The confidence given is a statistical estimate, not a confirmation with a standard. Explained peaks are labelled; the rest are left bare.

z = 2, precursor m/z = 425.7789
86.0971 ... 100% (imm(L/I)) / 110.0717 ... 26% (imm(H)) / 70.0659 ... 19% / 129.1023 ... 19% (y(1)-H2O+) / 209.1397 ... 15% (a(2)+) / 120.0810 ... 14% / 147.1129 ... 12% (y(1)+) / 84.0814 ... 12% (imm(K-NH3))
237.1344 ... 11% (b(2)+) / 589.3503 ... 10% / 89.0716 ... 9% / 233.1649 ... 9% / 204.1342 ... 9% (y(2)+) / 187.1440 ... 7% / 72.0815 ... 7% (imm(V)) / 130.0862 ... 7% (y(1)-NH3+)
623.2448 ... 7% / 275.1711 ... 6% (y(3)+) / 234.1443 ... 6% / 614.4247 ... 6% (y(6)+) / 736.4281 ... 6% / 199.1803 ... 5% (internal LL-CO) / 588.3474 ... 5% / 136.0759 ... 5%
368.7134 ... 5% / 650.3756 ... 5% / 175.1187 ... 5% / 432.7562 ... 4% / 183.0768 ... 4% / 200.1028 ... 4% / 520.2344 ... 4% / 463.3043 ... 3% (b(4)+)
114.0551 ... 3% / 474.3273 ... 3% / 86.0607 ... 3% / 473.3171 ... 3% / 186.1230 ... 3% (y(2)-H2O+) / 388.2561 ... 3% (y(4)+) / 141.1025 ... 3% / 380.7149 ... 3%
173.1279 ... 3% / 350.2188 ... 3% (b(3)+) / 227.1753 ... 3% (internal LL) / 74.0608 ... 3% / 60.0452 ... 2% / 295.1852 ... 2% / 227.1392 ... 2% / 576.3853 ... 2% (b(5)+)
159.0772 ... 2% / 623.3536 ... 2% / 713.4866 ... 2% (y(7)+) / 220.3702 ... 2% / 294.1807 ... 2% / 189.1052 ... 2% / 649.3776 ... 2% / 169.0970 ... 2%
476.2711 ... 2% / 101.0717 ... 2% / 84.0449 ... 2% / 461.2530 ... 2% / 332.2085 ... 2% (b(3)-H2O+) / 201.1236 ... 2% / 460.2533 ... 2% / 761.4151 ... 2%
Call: HVLLLAGK, near certain, 99%
Mods: none
Monoisotopic mass: 849.5436 Da
Error: -0.4 ppm
Share of listed intensity explained: 58%
Cleavages seen: 7 of 7
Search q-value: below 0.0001
Source protein: Methionine aminopeptidase 1D, mitochondrial (METAP1D, Q6UB28)
Taxon: Homo sapiens
Neutral mass: 849.543 Da

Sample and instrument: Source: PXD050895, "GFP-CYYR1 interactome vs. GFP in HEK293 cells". Species: Homo sapiens. Recorded for this sample: strain: HEK293; material: cell lysate; extract: GFP-Trap affinity pull-down. The proteins had been digested by trypsin. The fragmentation method was HCD, and the measurements were made on Q Exactive HF-X.